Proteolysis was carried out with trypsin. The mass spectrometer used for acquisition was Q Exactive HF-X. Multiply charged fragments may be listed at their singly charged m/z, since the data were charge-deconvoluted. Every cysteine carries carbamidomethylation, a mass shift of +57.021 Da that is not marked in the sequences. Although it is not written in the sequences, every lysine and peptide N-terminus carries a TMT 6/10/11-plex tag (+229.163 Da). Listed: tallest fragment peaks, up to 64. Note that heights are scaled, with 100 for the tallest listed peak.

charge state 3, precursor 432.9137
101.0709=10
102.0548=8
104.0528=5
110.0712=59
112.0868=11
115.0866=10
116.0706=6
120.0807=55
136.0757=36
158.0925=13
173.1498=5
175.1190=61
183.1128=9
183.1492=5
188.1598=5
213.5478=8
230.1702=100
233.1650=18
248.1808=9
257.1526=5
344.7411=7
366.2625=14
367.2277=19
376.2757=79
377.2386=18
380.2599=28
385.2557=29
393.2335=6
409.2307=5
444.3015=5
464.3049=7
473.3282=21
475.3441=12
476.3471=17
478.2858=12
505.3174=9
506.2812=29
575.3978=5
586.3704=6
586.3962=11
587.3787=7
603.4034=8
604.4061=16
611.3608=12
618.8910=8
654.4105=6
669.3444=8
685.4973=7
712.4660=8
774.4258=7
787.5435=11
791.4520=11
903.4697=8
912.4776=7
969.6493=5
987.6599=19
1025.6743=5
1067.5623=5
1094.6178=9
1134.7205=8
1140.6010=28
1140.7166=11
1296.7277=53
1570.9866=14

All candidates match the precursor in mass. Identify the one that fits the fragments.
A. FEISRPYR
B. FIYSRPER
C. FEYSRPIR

FEYSRPIR, labeled C. b and y ions matched to peaks: 4 for A, 2 for B and 7 for C.

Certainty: near certain, 98%
Assignments: [(102.0548, "E immonium"), (112.0868, "R-NH3 immonium"), (120.0807, "F immonium"), (136.0757, "Y immonium"), (158.0925, "y1-NH3"), (175.1190, "y1"), (230.1702, "cleaved tag"), (377.2386, "b1"), (385.2557, "y3"), (478.2858, "a2"), (506.2812, "b2"), (611.3608, "y5-NH3"), (669.3444, "b3"), (774.4258, "y6-NH3"), (791.4520, "y6"), (903.4697, "y7-NH3"), (912.4776, "b5"), (1296.7277, "parent")]